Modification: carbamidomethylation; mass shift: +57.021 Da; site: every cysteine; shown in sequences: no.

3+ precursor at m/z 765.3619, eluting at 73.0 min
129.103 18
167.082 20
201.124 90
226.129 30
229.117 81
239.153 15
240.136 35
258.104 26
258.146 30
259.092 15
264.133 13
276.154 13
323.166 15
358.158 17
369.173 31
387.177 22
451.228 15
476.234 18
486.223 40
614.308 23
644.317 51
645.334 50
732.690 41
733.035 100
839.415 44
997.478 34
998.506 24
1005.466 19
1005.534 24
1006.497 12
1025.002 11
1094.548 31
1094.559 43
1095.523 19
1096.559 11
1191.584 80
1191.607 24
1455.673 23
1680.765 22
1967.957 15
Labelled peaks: y2 +EK = 276.154, y4 +AE = 476.234, y6 +PA = 644.317, y9 +PQQ = 997.478, y10 +P = 1094.548, y11 +P = 1191.607, y13 +PS[Phospho] = 1455.673, y15 +PQ = 1680.765, b2 +VE = 229.117, b3 +E = 358.158, b4 +Q = 486.223, b5 +K = 614.308, b7 +PQ = 839.415, y1-H2O = 129.103, y2-H2O = 258.146, y18-H3PO4 = 1967.957, a2 = 201.124, p-H3PO4³⁺ = 732.690, int EQ = 258.104, int EE = 259.092, int PAAE = 369.173, int PPQQ = 451.228, int PPPQQP = 645.334
Rank 1: VEEQKPQPS[Phospho]PPPQQPAAEEK
Probability: 99%
Alternatives: none close
Mods: phosphorylation on S9; Molecular formula: C96H153N26O37P; Calculated monoisotopic mass: 2293.0628 Da; Cleavages seen: 11 of 19; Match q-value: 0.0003; Neutral mass: 2293.064 Da; Order not fixed by the main ion series: V1-E2, P6-Q7, P8-S9, P12-Q14, P15-A16, A17-E18, E19-K20

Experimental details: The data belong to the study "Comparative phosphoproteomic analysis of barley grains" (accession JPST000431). The sample: organism: Hordeum vulgare; material: seed embryo; extract: phosphopeptide enrichment (HAMMOC). The proteins had been digested by trypsin. Run on TripleTOF 5600.